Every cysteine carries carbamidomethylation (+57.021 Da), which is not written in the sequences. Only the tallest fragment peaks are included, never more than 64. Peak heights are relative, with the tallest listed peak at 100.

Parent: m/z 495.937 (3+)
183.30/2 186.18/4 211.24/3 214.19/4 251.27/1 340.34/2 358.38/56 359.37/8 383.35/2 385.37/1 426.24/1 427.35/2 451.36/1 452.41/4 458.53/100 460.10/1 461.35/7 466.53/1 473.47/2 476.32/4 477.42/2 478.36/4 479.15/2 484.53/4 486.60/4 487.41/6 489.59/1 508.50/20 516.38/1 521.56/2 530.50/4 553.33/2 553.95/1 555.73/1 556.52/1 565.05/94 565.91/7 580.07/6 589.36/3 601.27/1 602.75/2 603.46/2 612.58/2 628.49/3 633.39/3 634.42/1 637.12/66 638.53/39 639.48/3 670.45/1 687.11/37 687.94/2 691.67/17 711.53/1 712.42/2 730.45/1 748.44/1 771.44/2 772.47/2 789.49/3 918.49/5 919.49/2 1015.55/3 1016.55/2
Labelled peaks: 358.38: y4, 602.75: y11++, 638.53: y12++, 687.11: y13++, 458.53: y13+++, 211.24: b2, 565.05: b10++, 186.18: y2-H2O, 478.36: b5-H2O, 359.37: y4 13C
Putative IDs: {"LPAVDLFEKDPGGK": 0.99}
Modified residues: none; Formula: C68H108N16O21; Explained intensity: 60%; Backbone bonds with an ion: 4 of 13; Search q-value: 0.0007; Protein: Peroxiredoxin-5 (CGI_10027917, K1R7F8); Protein positions: 9-22; Taxon: Magallana gigas; Observed mass: 1484.789 Da

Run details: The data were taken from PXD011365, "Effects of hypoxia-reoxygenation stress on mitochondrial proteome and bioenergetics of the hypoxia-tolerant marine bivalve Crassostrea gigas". Taxon: Magallana gigas. Experimental condition: material: gill mitochondria; extract: phosphoprotein-enriched mitochondrial proteins. enzyme=trypsin. Fragment m/z values are accurate only to about 0.5.